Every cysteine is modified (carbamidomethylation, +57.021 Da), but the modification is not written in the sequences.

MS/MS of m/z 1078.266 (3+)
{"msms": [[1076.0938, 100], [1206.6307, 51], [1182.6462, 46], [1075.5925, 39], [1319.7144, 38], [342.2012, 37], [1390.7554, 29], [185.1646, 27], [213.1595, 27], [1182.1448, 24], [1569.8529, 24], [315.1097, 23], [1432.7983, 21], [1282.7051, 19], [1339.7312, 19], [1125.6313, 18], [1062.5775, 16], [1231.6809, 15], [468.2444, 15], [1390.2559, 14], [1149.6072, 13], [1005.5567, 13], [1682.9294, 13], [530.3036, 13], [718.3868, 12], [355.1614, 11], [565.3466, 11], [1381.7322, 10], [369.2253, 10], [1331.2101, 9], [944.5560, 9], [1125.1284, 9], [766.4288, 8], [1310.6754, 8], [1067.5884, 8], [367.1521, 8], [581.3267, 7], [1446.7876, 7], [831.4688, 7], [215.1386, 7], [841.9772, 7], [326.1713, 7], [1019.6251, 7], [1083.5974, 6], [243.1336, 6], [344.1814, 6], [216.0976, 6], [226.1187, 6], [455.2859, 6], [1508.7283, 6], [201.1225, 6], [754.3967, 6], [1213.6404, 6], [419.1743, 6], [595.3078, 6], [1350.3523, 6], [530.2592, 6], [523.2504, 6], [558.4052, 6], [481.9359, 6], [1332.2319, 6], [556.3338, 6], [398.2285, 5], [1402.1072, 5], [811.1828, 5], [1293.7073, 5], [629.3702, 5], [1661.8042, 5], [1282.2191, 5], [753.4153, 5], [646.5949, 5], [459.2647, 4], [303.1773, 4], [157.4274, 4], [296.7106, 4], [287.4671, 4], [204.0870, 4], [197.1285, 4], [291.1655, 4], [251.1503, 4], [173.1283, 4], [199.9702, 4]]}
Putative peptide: LVELTNTVNVPQEIIHLIGSGPAAHVAGVAGR (0.99)
Modifications: none
Chemical formula: C143H238N42O43
Explained intensity: 61%
Bond coverage: 22 of 31
Neutral mass: 3231.776 Da
Labelled peaks:
173.1283: internal TV-CO
185.1646: a2
197.1285: internal VP
201.1225: internal TV
213.1595: b2
215.1386: internal LT
216.0976: internal TN
226.1187: internal PQ
243.1336: internal EL
251.1503: internal IH
303.1773: y3
326.1713: internal ELT-H2O
342.2012: b3
344.1814: internal ELT
355.1614: internal PQE
455.2859: b4
459.2647: y5
468.2444: internal PQEI
530.3036: y6
556.3338: b5
581.3267: internal PQEII
595.3078: y14-NH3²⁺
629.3702: y7
718.3868: internal PQEIIH
753.4153: b7-H2O
754.3967: b7-NH3
766.4288: y8
841.9772: y18²⁺
1005.5567: y11
1062.5775: y12
1075.5925: y22²⁺
1083.5974: b10
1125.1284: y23²⁺
1125.6313: y23²⁺ M+1
1149.6072: y13
1182.1448: y24²⁺
1182.6462: y24²⁺ M+1
1206.6307: y14
1231.6809: y25²⁺
1282.2191: y26²⁺
1293.7073: b25-H2O²⁺
1319.7144: y15
1432.7983: y16
1569.8529: y17
1682.9294: y18

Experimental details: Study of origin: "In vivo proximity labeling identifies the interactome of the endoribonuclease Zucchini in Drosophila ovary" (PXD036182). The sample is from Drosophila melanogaster. Sample details: material: ovary; extract: streptavidin-enriched biotinylated peptides. The peptides result from digestion with trypsin. The instrument in this experiment was Orbitrap Eclipse; ions were fragmented by HCD.